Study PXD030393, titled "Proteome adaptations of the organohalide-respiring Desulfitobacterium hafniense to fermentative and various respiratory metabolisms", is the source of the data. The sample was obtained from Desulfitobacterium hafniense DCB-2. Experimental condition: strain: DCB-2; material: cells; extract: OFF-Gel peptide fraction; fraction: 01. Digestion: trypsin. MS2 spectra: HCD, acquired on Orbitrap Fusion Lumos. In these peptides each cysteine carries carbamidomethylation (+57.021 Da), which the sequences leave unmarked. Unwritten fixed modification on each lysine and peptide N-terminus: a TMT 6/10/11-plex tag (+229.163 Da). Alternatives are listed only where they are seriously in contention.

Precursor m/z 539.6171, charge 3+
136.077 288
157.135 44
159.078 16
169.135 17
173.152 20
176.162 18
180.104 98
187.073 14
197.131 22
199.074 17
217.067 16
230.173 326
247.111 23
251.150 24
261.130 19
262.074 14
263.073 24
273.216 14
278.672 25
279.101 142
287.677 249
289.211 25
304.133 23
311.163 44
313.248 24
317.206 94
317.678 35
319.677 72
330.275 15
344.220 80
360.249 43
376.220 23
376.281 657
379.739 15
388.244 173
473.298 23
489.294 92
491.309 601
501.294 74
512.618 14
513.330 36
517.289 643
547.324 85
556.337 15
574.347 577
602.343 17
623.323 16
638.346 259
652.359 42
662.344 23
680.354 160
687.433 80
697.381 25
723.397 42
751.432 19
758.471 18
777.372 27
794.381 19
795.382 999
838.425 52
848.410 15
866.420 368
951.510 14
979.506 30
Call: SAEYDALM(ox)DK 99%
Modifications: oxidation on M8 | Calculated mass: 1615.8169 Da | Share of listed intensity explained: 89% | Backbone bonds with an ion: 9 of 9 | From protein: Extracellular solute-binding protein family 5 (Dhaf_3016, B8FZX8) | Residues: 473-482 | Order taken from the database: none
Ions assigned:
136.077 288 Imm-Y
157.135 44 ?
159.078 16 int DA-28
169.135 17 ?
173.152 20 ?
176.162 18 ?
180.104 98 ?
187.073 14 int DA
197.131 22 ?
199.074 17 ?
217.067 16 ?
230.173 326 cleaved tag
247.111 23 ?
251.150 24 ?
261.130 19 int LM(ox)
262.074 14 ?
263.073 24 int M(ox)D
273.216 14 ?
278.672 25 ?
279.101 142 int YD
287.677 249 y3-64^2
289.211 25 a1
304.133 23 ?
311.163 44 y3-17^2
313.248 24 ?
317.206 94 b1
317.678 35 ?
319.677 72 y3^2
330.275 15 ?
344.220 80 y4-64^2
360.249 43 a2
376.220 23 y4^2
376.281 657 y1
379.739 15 ?
388.244 173 b2
473.298 23 y2-18
489.294 92 a3
491.309 601 y2
501.294 74 ?
512.618 14 ?
513.330 36 ?
517.289 643 b3
547.324 85 ?
556.337 15 ?
574.347 577 y3-64
602.343 17 ?
623.323 16 ?
638.346 259 y3
652.359 42 a4
662.344 23 b4-18
680.354 160 b4
687.433 80 y4-64
697.381 25 ?
723.397 42 ?
751.432 19 y4
758.471 18 y5-64
777.372 27 b5-18
794.381 19 ?
795.382 999 b5
838.425 52 a6
848.410 15 b6-18
866.420 368 b6
951.510 14 a7
979.506 30 b7